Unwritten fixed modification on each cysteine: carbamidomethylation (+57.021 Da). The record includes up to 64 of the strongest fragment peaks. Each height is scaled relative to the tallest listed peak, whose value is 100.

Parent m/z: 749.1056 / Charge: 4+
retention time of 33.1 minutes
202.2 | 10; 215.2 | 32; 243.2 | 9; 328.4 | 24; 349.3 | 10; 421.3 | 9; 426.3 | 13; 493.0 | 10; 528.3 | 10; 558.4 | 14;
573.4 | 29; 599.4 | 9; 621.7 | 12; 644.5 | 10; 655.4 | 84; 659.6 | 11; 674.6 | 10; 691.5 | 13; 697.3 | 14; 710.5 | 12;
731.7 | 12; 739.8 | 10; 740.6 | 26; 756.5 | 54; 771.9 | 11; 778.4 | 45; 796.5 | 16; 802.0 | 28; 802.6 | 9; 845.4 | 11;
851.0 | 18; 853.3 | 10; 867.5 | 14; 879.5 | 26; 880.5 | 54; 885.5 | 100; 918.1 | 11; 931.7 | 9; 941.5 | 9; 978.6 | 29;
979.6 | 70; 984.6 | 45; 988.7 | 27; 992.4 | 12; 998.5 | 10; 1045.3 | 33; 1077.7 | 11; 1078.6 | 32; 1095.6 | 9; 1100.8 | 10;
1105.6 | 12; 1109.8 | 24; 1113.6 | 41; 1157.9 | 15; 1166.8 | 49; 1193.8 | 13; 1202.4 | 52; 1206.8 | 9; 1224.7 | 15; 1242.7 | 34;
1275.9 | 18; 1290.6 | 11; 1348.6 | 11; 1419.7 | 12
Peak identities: 421.3: y3, 558.4: y4, 655.4: y5, 328.4: y5++, 756.5: y6, 885.5: y7, 984.6: y8, 493.0: y8++, 1113.6: y9, 1242.7: y10, 853.3: y14++, 931.7: y15++, 988.7: y16++, 659.6: y16+++, 1045.3: y17++, 697.3: y17+++, 1109.8: y18++, 1166.8: y19++, 778.4: y19+++, 1202.4: y20++, 802.0: y20+++, 1275.9: y21++, 851.0: y21+++, 918.1: y23+++, 243.2: b2, 1095.6: y9-H2O, 1224.7: y10-H2O, 979.6: y16-H2O++, 426.3: b4-H2O, 573.4: b5-H2O, 215.2: a2, 621.7: y15+++ or y10++, 867.5: y7-H2O or b15-H2O++
Peptide: ELSNFANELNRENGYEEVETPHVFR
Match confidence: firm, 99%
Modifications: none; Formula: C130H193N37O45; Precursor error: -0.6 ppm; Matched intensity: 68%; Neutral mass: 2992.393 Da

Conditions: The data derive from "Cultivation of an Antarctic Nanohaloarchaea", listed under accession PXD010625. The proteins had been digested by trypsin. MS/MS acquired on Orbitrap Fusion Lumos. Fragment tolerance: 0.5 m/z.